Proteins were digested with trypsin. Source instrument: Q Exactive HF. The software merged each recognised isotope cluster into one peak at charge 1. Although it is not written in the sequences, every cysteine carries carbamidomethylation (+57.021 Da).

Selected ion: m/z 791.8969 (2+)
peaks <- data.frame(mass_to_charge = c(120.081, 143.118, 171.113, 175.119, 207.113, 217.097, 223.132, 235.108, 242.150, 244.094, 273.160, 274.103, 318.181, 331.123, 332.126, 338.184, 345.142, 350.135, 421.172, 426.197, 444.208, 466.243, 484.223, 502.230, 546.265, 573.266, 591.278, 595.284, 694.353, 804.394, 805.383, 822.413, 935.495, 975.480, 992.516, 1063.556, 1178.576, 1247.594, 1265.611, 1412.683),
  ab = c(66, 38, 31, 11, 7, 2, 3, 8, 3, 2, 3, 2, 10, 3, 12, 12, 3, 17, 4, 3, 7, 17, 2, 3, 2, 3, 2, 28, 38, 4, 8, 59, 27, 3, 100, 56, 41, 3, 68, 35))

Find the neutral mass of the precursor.
Taking the proton mass 1.00728 off the m/z and then multiplying by 2 gives 1581.779 Da.

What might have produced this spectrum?
AVFSDAGLQVEQYR
Estimated confidence: 0.99

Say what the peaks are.
120.081 is imm F, 143.118 is a2, 171.113 is b2, 175.119 is y1, 207.113 is internal-FS-CO, 217.097 is internal-FS-H2O, 235.108 is internal-FS, 242.150 is internal-LQ, 244.094 is internal-DAG, 274.103 is internal-SDA, 318.181 is b3, 331.123 is internal-SDAG, 332.126 is internal-FSD-H2O, 338.184 is y2, 350.135 is internal-FSD, 421.172 is internal-EQY, 466.243 is y3, 502.230 is b5-H2O, 573.266 is b6-H2O, 591.278 is b6, 595.284 is y4, 694.353 is y5, 804.394 is y6-H2O, 805.383 is y6-NH3, 822.413 is y6, 935.495 is y7, 992.516 is y8, 1063.556 is y9, 1178.576 is y10, 1247.594 is y11-H2O, 1265.611 is y11, 1412.683 is y12

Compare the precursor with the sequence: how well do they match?
+0.3 ppm, based on a calculated m/z of 791.8966.

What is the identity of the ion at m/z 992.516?
The peak at m/z 992.516 is y8: the last 8 residues (GLQVEQYR), charge 1+.

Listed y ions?
y1, y2, y3, y4, y5, y6, y7, y8, y9, y10, y11 and y12.

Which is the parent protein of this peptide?
Aspartate aminotransferase (BJF96_g1275, A0AA45APW3), residues 170 to 183 (other genes whose proteins hold it: 1).